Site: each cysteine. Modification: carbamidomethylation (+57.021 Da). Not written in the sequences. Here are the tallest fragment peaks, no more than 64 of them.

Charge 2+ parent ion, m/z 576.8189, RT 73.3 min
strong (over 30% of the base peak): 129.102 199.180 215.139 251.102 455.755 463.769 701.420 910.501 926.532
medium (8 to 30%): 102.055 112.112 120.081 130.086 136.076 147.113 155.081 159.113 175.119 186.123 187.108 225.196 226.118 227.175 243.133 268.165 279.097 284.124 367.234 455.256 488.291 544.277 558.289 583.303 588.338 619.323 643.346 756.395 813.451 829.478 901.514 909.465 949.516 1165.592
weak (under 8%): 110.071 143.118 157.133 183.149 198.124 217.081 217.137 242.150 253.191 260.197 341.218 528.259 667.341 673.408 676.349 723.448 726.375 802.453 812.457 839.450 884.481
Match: IEPGIVYSFK - strong, 90%; or IEPGLVYSFK - very weak, 10%
Formula: C56H85N11O15; Theoretical neutral mass: 1151.6227 Da; Mass error: +0.5 ppm; Matched intensity: 37%; Neutral mass: 1151.623 Da; Residues the ladder does not order: I1-E2, G4-I5, Y7-F9
Fragment matches (best match): y8^2+ at 455.755; y8 at 910.501; a2 at 215.139; y1-H2O at 129.102; y7 at 813.451; y1 at 147.113; immonium Y at 136.076; b2 at 243.133; immonium F at 120.081; y5 at 643.346; int(PGIV) at 367.234; int(PGI) at 268.165; y4 at 544.277; y1-NH3 at 130.086; int(EPG) at 284.124; immonium E at 102.055
Likely also present: DYVSVSEFEGKPMLK (3+), giving y2 at 260.197; b2 at 279.097; y4 at 488.291; y6 at 673.408; y7 at 802.453; y8 at 949.516; y10 at 1165.592

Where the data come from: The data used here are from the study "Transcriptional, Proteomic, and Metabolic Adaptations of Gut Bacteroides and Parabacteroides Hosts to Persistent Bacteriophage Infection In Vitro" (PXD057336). The study asks how gut Bacteroides and Parabacteroides hosts adapt to persistent phage infection (crAss-like and other phages), allowing phage and host to coexist. Four phage-host pairs were serially co-cultured with phage, or without phage as controls, for 5 days in FAB medium, with 4 biological replicates each. Cell pellets and culture supernatants were collected at mid-log phase on day 5 for proteomics. The peptides come from proteins digested with trypsin. MS/MS on Orbitrap Exploris 480, fragmentation by HCD.